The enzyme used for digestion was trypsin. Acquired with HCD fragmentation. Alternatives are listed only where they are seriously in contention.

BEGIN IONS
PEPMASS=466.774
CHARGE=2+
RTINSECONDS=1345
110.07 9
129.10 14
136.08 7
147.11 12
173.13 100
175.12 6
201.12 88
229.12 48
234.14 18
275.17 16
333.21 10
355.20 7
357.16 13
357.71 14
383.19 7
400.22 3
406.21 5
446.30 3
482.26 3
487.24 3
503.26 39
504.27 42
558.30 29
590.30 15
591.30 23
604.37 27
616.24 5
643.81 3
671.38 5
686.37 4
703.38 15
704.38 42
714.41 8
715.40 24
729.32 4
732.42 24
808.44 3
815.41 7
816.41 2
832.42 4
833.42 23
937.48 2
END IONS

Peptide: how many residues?
The peptide is 9 residues long.

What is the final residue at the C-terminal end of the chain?
K = lysine.

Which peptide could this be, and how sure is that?
SLQGTLVSK (confidence 99%)

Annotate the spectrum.
147.11 = y1; 234.14 = y2; 333.21 = y3; 446.30 = y4; 604.37 = y6; 732.42 = y7; 201.12 = b2; 129.10 = y1-H2O; 714.41 = y7-H2O; 715.40 = y7-NH3; 357.71 = y7-H2O(2+); 173.13 = a2; 400.22 = internal LQGT

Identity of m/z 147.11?
At m/z 147.11: y1, corresponding to the last residue (K), charge 1+.

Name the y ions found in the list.
y1, y2, y3, y4, y6 and y7.

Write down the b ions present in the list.
b2.